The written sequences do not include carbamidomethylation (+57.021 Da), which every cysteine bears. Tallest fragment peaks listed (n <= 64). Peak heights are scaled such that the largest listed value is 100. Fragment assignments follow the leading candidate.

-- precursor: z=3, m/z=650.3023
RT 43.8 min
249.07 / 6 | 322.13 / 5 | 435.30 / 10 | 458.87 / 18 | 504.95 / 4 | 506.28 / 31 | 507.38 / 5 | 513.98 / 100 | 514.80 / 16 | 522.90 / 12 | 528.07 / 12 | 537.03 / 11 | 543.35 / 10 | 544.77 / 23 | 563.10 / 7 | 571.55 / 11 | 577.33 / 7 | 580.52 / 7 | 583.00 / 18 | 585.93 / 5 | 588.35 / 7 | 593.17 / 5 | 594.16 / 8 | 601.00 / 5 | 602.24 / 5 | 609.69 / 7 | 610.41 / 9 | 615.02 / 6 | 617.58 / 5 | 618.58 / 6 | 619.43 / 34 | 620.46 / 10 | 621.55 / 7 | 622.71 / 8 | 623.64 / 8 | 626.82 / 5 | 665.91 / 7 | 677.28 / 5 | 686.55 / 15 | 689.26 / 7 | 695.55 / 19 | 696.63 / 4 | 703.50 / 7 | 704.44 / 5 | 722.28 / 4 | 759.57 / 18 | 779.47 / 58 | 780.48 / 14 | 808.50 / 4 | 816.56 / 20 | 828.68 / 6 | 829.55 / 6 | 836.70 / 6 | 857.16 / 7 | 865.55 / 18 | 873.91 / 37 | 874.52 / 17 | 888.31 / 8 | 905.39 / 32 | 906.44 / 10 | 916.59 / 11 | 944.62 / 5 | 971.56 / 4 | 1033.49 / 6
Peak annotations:
* 322.13 = y2 +FR
* 435.30 = y3 +L
* 506.28 = y4 +A
* 619.43 = y5 +L
* 779.47 = y6 +C
* 916.59 = y7 +H
* 458.87 = y7++
* 522.90 = y8++ +Q
* 580.52 = y9++ +D
* 695.55 = y11++ +ET
* 759.57 = y12++ +K
* 816.56 = y13++ +N
* 544.77 = y13+++
* 873.91 = y14++ +D
* 583.00 = y14+++
* 689.26 = b6
* 905.39 = b8 +TD
* 1033.49 = b9 +Q
* 585.93 = b10++ +H
* 665.91 = b11++ +C
* 722.28 = b12++ +L
* 571.55 = y9-H2O++
* 686.55 = y11-H2O++
* 543.35 = b14+++ or b5-NH3
* 888.31 = b15++ or b8-NH3
* 507.38 = y4 iso1
* 620.46 = y5 iso1
* 780.48 = y6 iso1
* 906.44 = b8 iso1
Best hit: AMDNKETDQHCLALFR
Estimated probability: 99%
Mods: only the fixed ones; Precursor error: -4.1 ppm; Explained intensity: 57%; Bond coverage: 13 of 15; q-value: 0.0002; Taxon: Mus musculus; Order taken from the database: A1-M2, F15-R16

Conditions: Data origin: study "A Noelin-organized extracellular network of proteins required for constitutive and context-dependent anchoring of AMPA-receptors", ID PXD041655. Species in the dataset: Mus musculus and Rattus norvegicus. The study asks how secreted Noelin (olfactomedin) proteins organize an extracellular network that anchors AMPA-type glutamate receptors. Solubilized brain membrane fractions from wild-type and Noelin knockout mice were affinity-purified with antibodies against Noelin-1, a His tag or the AMPA receptor subunits GluA1-4, and the co-purified proteins were identified by mass spectrometry. Conditions of this sample: method: Orbitrap Elite, nanoLC-MS/MS, CID top-10, positive; genotype: wild type; treatment: affinity purification with anti-GluA1-4 antibody mix. Proteins were cut into peptides with trypsin. Fragmentation = CID. Low-resolution MS/MS; allow 0.5 m/z on fragment masses.